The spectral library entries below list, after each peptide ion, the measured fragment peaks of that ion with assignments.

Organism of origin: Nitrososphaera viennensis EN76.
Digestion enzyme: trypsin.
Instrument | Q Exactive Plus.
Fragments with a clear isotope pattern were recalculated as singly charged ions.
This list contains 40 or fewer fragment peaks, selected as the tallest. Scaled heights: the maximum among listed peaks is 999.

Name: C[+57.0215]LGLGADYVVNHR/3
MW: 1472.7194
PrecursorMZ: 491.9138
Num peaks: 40
110.072 33 immonium H
116.071 49
129.066 49 int GA
133.043 245 a1
136.076 444 immonium Y
143.118 317 int LG-CO
155.118 89
157.134 70
161.038 90
169.134 25
171.113 163 int LG
175.119 158 y1
183.113 33
185.128 57
197.129 53
201.106 58
228.134 133 int GLG
229.101 186
235.144 44
244.093 101 int GAD
246.127 999 a2
251.103 67 int DY-CO
274.122 125 b2
279.098 25 int DY
331.143 190 b3
379.160 43
409.193 26 y3-NH3
414.197 32
416.234 27
426.221 320 y3
508.262 36 y4-NH3
525.289 693 y4
623.351 128
624.356 403 y5
687.310 40 b7
787.418 242 y6
902.449 202 y7
973.483 29 y8
1030.507 336 y9
1032.566 32
P(correct): 99%